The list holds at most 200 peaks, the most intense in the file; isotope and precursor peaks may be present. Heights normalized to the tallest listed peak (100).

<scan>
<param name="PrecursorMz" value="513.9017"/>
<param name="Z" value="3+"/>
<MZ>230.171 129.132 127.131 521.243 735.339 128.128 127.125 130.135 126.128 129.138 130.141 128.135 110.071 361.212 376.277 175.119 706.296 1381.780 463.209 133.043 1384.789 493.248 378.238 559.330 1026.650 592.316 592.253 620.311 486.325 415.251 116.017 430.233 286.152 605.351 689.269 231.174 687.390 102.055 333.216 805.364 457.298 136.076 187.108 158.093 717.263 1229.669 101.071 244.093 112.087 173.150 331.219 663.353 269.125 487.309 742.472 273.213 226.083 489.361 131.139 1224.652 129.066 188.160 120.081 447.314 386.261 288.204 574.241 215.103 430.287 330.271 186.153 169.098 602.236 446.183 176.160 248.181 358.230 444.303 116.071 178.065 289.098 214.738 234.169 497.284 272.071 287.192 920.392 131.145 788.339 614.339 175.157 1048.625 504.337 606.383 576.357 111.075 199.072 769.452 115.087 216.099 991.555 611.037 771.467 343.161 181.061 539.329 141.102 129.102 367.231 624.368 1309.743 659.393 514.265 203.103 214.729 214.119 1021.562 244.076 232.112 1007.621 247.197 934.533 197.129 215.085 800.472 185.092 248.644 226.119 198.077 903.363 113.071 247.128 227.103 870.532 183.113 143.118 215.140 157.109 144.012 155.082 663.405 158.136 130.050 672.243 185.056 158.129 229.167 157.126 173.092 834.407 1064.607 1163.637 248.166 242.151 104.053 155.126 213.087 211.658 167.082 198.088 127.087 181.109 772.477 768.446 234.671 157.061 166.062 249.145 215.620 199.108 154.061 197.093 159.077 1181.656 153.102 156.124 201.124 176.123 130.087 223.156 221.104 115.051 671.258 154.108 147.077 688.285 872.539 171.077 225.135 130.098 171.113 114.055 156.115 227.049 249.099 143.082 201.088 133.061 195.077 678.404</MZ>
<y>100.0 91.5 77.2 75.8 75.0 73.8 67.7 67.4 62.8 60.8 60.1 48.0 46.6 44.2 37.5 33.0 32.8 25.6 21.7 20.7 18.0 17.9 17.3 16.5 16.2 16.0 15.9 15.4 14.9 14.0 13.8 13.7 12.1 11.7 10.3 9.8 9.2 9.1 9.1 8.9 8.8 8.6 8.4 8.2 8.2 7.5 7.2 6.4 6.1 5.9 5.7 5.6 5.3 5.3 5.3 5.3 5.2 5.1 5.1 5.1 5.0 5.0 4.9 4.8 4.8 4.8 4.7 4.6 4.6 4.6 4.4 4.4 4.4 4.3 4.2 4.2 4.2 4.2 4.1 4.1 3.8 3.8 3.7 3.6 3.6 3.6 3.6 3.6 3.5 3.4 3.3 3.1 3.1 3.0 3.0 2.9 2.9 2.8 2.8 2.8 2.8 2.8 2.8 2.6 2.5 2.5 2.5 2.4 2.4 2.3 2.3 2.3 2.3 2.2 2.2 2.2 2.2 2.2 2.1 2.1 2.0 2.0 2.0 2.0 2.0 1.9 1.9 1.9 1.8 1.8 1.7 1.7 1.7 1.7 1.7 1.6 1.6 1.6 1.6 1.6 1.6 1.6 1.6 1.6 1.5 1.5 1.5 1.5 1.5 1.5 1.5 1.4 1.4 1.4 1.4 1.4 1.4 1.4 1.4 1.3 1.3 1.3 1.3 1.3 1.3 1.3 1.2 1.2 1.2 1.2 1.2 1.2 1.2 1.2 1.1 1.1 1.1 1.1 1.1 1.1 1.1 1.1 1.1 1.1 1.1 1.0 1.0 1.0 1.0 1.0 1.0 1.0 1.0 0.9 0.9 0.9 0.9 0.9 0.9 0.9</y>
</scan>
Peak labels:
175.12,y1 +R
463.21,y3 +C[Carbamidomethyl]Q
232.11,y3^2+
592.25,y4 +E
706.30,y5 +N
805.36,y6 +V
920.39,y7 +D
361.21,b1 +[TMT6plex]-M
521.24,b2 +C[Carbamidomethyl]
620.31,b3 +V
735.34,b4 +D
834.41,b5 +V
157.11,y1-18
158.09,y1-17
286.15,y2-17
446.18,y3-17
574.24,y4-18
688.29,y5-18
689.27,y5-17
788.34,y6-17
903.36,y7-17
333.22,a1
493.25,a2
592.32,a3
343.16,internal-VNE
101.07,Q immonium
102.06,E immonium
104.05,M immonium
112.09,R-17 immonium
133.04,C(cam) immonium
230.17,tag ion
126.13,tag reporter
127.13,tag reporter
127.13,tag reporter
128.13,tag reporter
128.14,tag reporter
129.13,tag reporter
129.14,tag reporter
130.14,tag reporter
130.14,tag reporter
131.14,tag reporter
131.15,tag reporter
176.12,y1 isotope
231.17,tag ion isotope
Proposed sequence: [TMT6plex]-MC[Carbamidomethyl]VDVNEC[Carbamidomethyl]QR
P(correct): 99%
Modifications: a TMT 6/10/11-plex tag on the N-terminus, carbamidomethylation on C2 and carbamidomethylation on C8; Calculated mass: 1538.6843 Da; Mass error: -0.6 ppm; Intensity explained: 65%; Cleavages seen: 8 of 9; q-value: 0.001; Protein match: Fibulin-1 (FBLN1, P23142); Protein positions: 396-405; Organism: Homo sapiens; Stretches of unproven order: C8-Q9

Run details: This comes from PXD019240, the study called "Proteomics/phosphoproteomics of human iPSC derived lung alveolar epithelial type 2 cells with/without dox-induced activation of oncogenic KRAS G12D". Organism of origin: Homo sapiens. Conditions of this sample: strain: iPSC line with NKX2-1 GFP and SFTPC tdTomato reporters; material: iPSC-derived alveolar epithelial type 2 cells; genotype: doxycycline-inducible KRAS G12D in AAVS1; extract: whole proteome; tmt mix: doxycycline vs vehicle. For digestion, trypsin was used. The instrument was Q Exactive HF-X. Note that fragments of known charge are reported as if singly charged.